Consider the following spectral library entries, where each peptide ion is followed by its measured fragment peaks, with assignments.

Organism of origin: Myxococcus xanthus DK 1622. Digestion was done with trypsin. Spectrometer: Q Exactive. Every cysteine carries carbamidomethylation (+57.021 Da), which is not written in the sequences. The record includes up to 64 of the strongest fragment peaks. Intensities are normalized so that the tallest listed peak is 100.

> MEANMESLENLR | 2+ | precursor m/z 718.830
peak 1384.712 7
peak 1305.608 8 (y11)
peak 1176.568 56 (y10)
peak 1159.543 11 (y10-NH3)
peak 1105.531 38 (y9)
peak 1088.506 7 (y9-NH3)
peak 991.488 43 (y8)
peak 957.538 8
peak 881.495 8
peak 860.448 78 (y7)
peak 858.469 27
peak 842.439 8 (y7-H2O)
peak 759.400 20
peak 749.403 11
peak 731.404 76 (y6)
peak 692.865 8
peak 668.387 10
peak 646.316 20
peak 644.373 20 (y5)
peak 577.210 6 (b5)
peak 575.280 22
peak 560.271 7
peak 531.285 21 (y4)
peak 501.210 9
peak 484.187 7
peak 479.214 6
peak 461.203 15
peak 460.252 27
peak 446.171 14 (b4)
peak 429.144 12 (b4-NH3)
peak 411.187 6
peak 402.245 18 (y3)
peak 401.148 10
peak 389.215 12
peak 378.166 8
peak 332.127 23 (b3)
peak 315.130 21 (EAN internal)
peak 300.101 6
peak 299.106 6
peak 297.119 10 (EAN-H2O internal)
peak 288.203 8 (y2)
peak 261.153 8
peak 261.090 100 (b2)
peak 249.123 8
peak 246.090 6 (NM internal)
peak 244.092 14 (EN internal)
peak 243.133 8 (LE internal)
peak 233.095 72 (a2)
peak 231.097 42
peak 215.139 26 (LE-CO internal)
peak 203.103 23
peak 201.124 7 (SL internal)
peak 201.069 7
peak 197.129 7
peak 188.074 28
peak 187.072 6
peak 186.088 19 (AN internal)
peak 175.119 26 (y1)
peak 170.063 8
peak 141.066 7
peak 129.102 7
peak 120.081 13
peak 104.053 54 (immonium M)
peak 102.055 7 (immonium E)
Confidence: 99%

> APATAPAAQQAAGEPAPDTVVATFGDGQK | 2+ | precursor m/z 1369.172
peak 2328.125 7
peak 2327.153 26
peak 2087.982 6
peak 2071.006 7
peak 1959.942 6
peak 1942.920 13
peak 1941.928 5 (y20-NH3)
peak 1831.887 24 (y19+i)
peak 1830.877 13 (y19)
peak 1760.850 28
peak 1759.848 13 (y18)
peak 1689.825 37 (y17+i)
peak 1688.821 23 (y17)
peak 1631.786 7 (y16)
peak 1503.754 100 (y15+i)
peak 1502.743 65 (y15)
peak 1405.686 6 (y14)
peak 1404.690 5
peak 1335.655 46 (y13+i)
peak 1334.657 30 (y13)
peak 1236.602 23 (b14+i)
peak 1235.606 16 (b14)
peak 1171.562 7
peak 1164.078 17
peak 1122.582 13 (y11)
peak 1107.550 4
peak 1051.540 5
peak 1049.527 6 (b12)
peak 1033.514 5
peak 993.493 5
peak 979.502 13
peak 978.492 7 (b11)
peak 922.469 29 (y9)
peak 908.467 7
peak 907.463 5 (b10)
peak 824.394 46
peak 823.395 42 (y8)
peak 779.404 7 (b9)
peak 762.394 4
peak 752.355 35 (y7)
peak 709.368 7
peak 651.307 25 (y6)
peak 638.322 14
peak 633.335 4 (b8-H2O)
peak 580.307 5 (b7)
peak 567.287 17 (PAAQQA internal)
peak 562.298 4 (b7-H2O)
peak 510.269 5
peak 504.240 22 (y5)
peak 496.253 17 (PAAQQ internal)
peak 447.218 5 (y4)
peak 439.231 4
peak 412.218 25 (b5)
peak 394.213 22 (b5-H2O)
peak 384.223 14 (a5)
peak 368.193 19 (PAAQ internal)
peak 341.181 27 (b4)
peak 332.193 30 (y3)
peak 323.172 21 (b4-H2O)
peak 297.156 7
peak 270.145 6 (PAT internal)
peak 252.134 22 (PAT-H2O internal)
peak 240.135 7 (b3)
peak 227.444 5
Confidence: 99%